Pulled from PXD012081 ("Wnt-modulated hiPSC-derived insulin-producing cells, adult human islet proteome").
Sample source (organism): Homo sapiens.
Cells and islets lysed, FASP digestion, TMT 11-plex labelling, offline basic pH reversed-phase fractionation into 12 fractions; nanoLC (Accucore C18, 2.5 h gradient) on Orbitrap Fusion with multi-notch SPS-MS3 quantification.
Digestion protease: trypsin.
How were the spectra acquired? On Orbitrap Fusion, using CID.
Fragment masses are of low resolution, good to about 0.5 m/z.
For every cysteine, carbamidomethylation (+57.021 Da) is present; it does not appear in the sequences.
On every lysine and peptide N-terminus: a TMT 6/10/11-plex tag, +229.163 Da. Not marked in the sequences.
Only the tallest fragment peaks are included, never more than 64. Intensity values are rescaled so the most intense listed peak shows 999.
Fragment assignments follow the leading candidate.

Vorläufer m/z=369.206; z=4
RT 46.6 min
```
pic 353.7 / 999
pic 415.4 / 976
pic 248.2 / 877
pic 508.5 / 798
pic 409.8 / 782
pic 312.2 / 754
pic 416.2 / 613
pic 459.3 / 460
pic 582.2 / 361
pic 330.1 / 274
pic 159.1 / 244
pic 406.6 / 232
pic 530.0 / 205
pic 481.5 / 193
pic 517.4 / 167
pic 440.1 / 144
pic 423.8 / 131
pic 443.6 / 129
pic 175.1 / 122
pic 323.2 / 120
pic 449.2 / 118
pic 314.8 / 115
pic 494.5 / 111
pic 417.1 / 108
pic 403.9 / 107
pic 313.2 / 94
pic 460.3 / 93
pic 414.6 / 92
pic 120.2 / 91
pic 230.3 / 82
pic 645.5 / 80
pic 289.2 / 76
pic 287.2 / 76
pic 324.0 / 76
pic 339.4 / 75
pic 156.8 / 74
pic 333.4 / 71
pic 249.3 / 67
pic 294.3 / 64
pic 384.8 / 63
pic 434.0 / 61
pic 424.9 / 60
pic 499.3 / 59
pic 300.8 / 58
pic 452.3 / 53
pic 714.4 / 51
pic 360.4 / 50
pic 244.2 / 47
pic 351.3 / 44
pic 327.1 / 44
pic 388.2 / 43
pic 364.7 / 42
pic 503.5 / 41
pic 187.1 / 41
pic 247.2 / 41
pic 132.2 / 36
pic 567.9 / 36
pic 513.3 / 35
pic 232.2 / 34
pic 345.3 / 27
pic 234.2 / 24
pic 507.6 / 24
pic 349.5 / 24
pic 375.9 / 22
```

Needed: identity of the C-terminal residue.
That is arginine (R).

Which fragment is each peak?
159.1 is immonium W, 175.1 is y1, 230.3 is y4++, 232.2 is y2, 287.2 is b1, 314.8 is b4++, 323.2 is y5++, 415.4 is b2 or b7++, 423.8 is y8++, 452.3 is y9++, 459.3 is y4, 460.3 is y4 isotope, 508.5 is b8++, 645.5 is y5

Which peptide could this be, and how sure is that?
GQRGGGSWRAGR
Confidence: 95%

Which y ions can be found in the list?
y1, y2, y4, y5, y8 and y9.